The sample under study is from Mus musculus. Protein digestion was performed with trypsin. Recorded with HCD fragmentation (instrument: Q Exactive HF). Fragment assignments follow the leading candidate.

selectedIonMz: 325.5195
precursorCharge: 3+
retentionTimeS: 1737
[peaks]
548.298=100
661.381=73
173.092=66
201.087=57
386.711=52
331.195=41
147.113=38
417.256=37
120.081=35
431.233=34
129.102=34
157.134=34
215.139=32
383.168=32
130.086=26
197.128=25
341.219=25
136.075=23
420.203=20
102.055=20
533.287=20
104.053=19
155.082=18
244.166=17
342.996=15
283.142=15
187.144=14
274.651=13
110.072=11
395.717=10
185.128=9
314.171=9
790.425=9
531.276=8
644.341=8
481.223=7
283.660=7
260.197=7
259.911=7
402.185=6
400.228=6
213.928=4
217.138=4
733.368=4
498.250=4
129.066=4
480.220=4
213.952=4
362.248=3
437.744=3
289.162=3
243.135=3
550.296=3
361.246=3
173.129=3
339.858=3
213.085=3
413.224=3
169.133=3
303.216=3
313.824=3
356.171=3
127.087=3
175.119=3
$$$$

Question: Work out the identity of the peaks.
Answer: y1 +K (147.113), y2 +R (303.216), y3 +N (417.256), y4 +M (548.298), y4^2 (274.651), y5 +I (661.381), y5^2 (331.195), y6 +E (790.425), y6^2 (395.717), y7^2 +A (431.233), b2 +LA (185.128), b3 +E (314.171), y1-H2O (129.102), y1-NH3 (130.086), y3-NH3 (400.228), y4-NH3 (531.276), y6-H2O^2 (386.711), a2 (157.134), internal AE-CO (173.092), internal AE (201.087), internal EI-CO (215.139), internal EI (243.135), E immonium (102.055), M immonium (104.053)

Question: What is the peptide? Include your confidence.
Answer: LAEIMNRK
Reliability: secure, 99%